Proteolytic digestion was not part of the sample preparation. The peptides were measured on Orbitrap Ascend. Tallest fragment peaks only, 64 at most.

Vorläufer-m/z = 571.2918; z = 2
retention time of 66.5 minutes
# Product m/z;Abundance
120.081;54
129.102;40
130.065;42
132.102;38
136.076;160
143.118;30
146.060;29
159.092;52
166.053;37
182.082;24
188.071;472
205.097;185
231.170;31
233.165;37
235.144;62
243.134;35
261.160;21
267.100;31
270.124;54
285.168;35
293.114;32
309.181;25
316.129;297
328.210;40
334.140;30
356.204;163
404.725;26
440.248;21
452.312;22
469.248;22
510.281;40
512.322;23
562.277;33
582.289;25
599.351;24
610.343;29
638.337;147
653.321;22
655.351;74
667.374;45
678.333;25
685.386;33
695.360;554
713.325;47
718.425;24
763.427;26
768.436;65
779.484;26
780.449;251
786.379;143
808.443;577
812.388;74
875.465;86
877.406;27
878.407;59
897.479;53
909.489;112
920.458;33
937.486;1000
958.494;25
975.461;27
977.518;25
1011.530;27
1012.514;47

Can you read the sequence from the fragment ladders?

The uncharged mass of the precursor at m/z 571.2918 (2+) is 1140.569 Da.

Reading from the C-terminal end, the y series starts at water plus a proton (19.018):
y1 205.097: +186.079 = W
y2 334.140: +129.043 = E
y ion 786.379: +452.239 = an open gap
Last y ion to MH+: 355.20 = an open gap

Beginning at a proton (1.007), read the b ions from the N-terminus:
b2 285.168: +284.161 = possibly Q + R
b3 356.204: +71.036 = A
b5 510.281: +154.077 = possibly G + P
b6 638.337: +128.056 = Q
b7 695.360: +57.023 = G
b8 808.443: +113.083 = L/I
b9 937.486: +129.043 = E
From: last b ion; to: whole peptide (MH+ - H2O); difference: 186.08 = W

These steps get as far as (284.161 Da)A(154.077 Da)QGLEW, leaving the gaps open. Read L as L or I.

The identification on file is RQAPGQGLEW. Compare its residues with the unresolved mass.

The gap of 284.161 is RQ, calculated 284.160.
The gap of 154.077 is PG, calculated 154.074.
Calculated mass 1140.568 Da; observed 1140.569 Da.

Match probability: 0.99
What each peak is:
205.10	y1
334.14	y2
786.38	y7
285.17	b2
356.20	b3
510.28	b5
638.34	b6
695.36	b7
808.44	b8
404.73	b8^2+
937.49	b9
469.25	b9^2+
316.13	y2-18
678.33	b7-17
920.46	b9-17
328.21	a3
610.34	a6
780.45	a8
909.49	a9
243.13	int LE
582.29	int PGQGLE
159.09	immonium W